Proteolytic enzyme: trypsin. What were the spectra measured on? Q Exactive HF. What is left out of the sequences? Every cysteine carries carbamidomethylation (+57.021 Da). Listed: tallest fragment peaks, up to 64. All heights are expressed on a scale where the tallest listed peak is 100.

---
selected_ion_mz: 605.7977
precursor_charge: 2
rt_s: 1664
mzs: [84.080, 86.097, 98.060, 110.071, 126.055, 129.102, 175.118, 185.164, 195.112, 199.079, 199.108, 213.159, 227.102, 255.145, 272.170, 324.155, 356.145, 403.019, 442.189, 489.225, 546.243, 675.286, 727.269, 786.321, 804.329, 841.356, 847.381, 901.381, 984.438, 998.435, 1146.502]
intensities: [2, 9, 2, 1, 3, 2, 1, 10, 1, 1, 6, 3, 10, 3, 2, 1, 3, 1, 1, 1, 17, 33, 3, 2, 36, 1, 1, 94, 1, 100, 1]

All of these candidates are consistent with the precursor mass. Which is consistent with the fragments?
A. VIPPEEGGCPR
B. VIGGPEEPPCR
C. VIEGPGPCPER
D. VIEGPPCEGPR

It is A, VIPPEEGGCPR.

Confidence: near certain, 99%
Ion assignments:
175.12	y1
272.17	y2
489.23	y4
546.24	y5
675.29	y6
804.33	y7
901.38	y8
998.44	y9
213.16	b2
255.15	y2-NH3
786.32	y7-H2O
442.19	y8-H2O^2
185.16	a2
195.11	internal PP
199.11	internal PE-CO
227.10	internal PE
324.16	internal PPE
356.15	internal PEE
86.10	immonium L/I